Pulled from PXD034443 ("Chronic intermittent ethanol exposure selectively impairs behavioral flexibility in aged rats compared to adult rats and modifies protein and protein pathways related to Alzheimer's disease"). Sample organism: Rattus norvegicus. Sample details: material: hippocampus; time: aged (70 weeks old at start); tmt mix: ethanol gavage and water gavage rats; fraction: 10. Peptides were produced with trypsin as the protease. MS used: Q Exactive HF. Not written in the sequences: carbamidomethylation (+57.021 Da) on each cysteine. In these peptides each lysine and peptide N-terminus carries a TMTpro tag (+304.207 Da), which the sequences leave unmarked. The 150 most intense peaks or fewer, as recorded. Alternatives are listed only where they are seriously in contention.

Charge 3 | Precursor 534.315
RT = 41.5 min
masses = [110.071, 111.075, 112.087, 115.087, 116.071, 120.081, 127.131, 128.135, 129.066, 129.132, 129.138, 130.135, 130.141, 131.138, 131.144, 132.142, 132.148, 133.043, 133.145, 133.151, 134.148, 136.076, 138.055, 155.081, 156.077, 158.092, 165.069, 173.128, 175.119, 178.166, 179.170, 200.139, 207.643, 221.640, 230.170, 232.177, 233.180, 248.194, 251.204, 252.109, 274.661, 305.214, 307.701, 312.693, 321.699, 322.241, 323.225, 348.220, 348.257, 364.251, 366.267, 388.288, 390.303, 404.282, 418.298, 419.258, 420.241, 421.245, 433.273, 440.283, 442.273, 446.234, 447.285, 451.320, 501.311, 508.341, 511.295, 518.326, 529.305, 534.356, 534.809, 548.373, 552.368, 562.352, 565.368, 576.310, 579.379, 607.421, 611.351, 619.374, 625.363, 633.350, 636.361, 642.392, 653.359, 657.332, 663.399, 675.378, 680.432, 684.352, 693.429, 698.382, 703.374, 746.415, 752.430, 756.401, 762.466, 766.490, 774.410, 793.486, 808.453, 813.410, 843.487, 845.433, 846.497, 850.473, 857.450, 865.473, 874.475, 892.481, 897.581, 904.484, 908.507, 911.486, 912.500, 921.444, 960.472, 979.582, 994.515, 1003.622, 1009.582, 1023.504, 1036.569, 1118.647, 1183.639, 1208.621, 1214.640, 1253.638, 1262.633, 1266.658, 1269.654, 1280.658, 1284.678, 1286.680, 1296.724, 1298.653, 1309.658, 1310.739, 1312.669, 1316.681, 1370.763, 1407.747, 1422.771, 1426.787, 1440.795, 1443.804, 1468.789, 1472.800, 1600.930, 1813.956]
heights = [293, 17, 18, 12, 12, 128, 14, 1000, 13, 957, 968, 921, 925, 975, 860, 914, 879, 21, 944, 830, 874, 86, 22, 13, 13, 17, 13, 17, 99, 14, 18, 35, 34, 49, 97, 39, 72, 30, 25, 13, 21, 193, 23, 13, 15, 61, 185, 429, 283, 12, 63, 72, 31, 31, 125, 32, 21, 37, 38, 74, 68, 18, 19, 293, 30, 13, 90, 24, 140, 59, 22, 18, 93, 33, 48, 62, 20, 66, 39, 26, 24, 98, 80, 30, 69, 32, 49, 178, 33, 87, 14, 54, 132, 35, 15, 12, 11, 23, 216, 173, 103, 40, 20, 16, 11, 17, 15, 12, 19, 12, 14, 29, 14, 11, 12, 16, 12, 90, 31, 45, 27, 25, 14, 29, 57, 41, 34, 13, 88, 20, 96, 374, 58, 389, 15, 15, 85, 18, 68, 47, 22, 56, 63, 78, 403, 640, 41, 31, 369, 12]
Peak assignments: 175.119 (y1 +R); 607.421 (y2 +K); 793.486 (y4 +GE); 908.507 (y5 +D); 1036.569 (y6 +Q); 1183.639 (y7 +F); 418.298 (b1 +L); 565.368 (b2 +F); 693.429 (b3 +Q); 808.453 (b4 +D); 865.473 (b5 +G); 994.515 (b6 +E); 158.092 (y1-NH3); 390.303 (a1); 1600.930 (precursor); 112.087 (imm(R-NH3)); 120.081 (imm(F)); 305.214 (cleaved tag); 127.131 (tag reporter); 128.135 (tag reporter); 129.132 (tag reporter); 129.138 (tag reporter); 130.135 (tag reporter); 130.141 (tag reporter); 131.138 (tag reporter); 131.144 (tag reporter); 132.142 (tag reporter); 132.148 (tag reporter); 133.145 (tag reporter); 133.151 (tag reporter); 134.148 (tag reporter)
Match: LFQDGEKR [0.90]
Elemental formula: C59[13C]14H119N15[15N]4O20 | Theoretical neutral mass: 1599.9230 Da | Bond coverage: 7 of 7 | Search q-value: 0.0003 | From protein: Transmembrane protein 203 (Tmem203, A0ABK0M3G7) | Location: 71-78 | Neutral mass: 1599.923 Da | Residues whose order the peaks leave open: none